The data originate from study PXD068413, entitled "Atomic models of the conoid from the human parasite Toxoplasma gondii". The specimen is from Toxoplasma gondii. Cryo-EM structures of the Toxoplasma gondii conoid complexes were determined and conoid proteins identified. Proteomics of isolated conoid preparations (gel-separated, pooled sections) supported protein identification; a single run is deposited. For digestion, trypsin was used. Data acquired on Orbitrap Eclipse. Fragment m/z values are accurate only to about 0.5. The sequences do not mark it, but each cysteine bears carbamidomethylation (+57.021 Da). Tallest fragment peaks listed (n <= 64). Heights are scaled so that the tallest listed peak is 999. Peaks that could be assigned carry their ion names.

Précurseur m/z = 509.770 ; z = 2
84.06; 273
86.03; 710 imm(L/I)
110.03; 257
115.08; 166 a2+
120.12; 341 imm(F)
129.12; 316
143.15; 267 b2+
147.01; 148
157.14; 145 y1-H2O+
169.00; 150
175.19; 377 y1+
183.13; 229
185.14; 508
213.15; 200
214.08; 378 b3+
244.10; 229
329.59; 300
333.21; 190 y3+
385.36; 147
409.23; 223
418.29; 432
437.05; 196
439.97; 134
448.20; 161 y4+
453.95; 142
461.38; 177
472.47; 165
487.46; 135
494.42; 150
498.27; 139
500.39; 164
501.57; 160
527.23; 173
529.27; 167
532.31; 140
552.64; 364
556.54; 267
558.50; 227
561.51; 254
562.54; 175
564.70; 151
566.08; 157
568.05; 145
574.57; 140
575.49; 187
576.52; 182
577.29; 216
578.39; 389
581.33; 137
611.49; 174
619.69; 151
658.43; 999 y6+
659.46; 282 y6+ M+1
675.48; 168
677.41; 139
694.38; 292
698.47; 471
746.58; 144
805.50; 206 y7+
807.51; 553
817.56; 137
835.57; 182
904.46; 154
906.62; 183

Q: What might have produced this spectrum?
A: AAAFPLDSAR
ID confidence: almost certain

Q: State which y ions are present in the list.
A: y1, y3, y4, y6 and y7.

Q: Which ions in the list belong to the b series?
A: b2 and b3.

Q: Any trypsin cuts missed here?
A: The peptide contains none.